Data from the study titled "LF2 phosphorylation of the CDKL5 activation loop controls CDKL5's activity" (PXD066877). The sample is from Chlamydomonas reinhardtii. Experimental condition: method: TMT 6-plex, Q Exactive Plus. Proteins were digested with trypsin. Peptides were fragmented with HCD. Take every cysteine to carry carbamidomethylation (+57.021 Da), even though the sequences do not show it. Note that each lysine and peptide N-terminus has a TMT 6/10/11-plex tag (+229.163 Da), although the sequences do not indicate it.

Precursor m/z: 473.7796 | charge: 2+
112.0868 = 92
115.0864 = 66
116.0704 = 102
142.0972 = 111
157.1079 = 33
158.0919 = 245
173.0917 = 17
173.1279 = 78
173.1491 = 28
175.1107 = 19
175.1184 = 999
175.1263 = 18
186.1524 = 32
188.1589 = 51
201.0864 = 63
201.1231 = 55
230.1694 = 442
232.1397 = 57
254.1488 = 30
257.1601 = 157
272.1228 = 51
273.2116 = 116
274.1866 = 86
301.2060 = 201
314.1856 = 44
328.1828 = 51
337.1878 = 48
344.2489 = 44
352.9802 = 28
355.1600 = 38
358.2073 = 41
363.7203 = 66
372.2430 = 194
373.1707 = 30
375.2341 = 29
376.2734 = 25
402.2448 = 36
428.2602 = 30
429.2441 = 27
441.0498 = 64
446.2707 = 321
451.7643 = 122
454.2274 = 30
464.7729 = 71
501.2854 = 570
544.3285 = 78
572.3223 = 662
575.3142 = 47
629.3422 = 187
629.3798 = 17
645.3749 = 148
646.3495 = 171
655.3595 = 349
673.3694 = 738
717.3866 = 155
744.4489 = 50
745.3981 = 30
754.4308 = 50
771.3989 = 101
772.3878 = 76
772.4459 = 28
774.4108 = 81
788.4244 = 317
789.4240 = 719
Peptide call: AAEATVR
Match confidence: very strong
Molecular formula: C37[13C]4H72N11[15N]O13; Error: +0.0 ppm; Explained intensity: 69%; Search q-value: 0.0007; From protein: Cilia- and flagella-associated protein 99 (CFAP99, A8IUG5); Residues: 756-762; Species: Chlamydomonas reinhardtii
Assignments: {"112.09": "imm(R-NH3)", "157.11": "y1-H2O", "158.09": "y1-NH3", "173.09": "internal AT", "173.13": "internal TV-CO", "175.12": "y1", "201.09": "internal AE", "201.12": "internal TV", "230.17": "tag ion", "257.16": "y2-NH3", "272.12": "internal AEA", "273.21": "a1", "274.19": "y2", "301.21": "b1", "344.25": "a2", "358.21": "y3-NH3", "372.24": "b2", "373.17": "internal AEAT", "375.23": "y3", "428.26": "y4-H2O", "429.24": "y4-NH3", "446.27": "y4", "464.77": "precursor-H2O²⁺", "501.29": "b3", "544.33": "a4", "572.32": "b4", "575.31": "y5", "645.37": "a5", "646.35": "y6", "655.36": "b5-H2O", "673.37": "b5", "754.43": "b6-H2O"}